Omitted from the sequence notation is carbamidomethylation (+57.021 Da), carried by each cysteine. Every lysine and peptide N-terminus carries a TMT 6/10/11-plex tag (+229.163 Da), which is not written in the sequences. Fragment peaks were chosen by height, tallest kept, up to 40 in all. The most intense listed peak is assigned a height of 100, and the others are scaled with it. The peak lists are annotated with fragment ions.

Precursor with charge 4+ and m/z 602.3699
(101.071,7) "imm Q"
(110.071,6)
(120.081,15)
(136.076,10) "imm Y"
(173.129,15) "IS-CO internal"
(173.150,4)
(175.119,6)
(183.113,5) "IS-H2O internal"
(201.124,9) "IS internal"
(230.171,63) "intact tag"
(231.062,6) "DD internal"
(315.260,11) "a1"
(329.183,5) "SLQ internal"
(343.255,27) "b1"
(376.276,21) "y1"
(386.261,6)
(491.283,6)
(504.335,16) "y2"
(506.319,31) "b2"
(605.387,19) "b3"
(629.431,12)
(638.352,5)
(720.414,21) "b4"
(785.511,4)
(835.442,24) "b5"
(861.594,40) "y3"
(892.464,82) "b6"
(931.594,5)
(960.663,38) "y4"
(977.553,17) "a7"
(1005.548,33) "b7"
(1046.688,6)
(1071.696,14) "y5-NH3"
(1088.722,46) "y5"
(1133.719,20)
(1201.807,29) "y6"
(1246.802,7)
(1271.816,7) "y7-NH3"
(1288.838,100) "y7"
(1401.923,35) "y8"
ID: IYVDDGLISLQVKQK (confidence 99%)
Modified residues: only the fixed ones
Elemental formula: C102[13C]12H191N22[15N]3O30
Calculated monoisotopic mass: 2405.4502 Da
Precursor error: +0.1 ppm
Share of listed intensity explained: 88%
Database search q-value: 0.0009
Protein: Pyruvate kinase PKM (PKM, P14618)
Order not fixed by the main ion series: none

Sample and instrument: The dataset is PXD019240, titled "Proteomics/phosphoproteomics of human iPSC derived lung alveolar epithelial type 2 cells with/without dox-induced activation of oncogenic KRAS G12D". The origin of the sample is Homo sapiens. Conditions of this sample: strain: iPSC line with NKX2-1 GFP and SFTPC tdTomato reporters; material: iPSC-derived alveolar epithelial type 2 cells; genotype: doxycycline-inducible KRAS G12D in AAVS1; extract: whole proteome; tmt mix: doxycycline vs vehicle. Proteins were digested with trypsin. Spectra from Q Exactive HF-X. Fragment peaks have been charge-reduced to 1+ wherever their charge could be determined.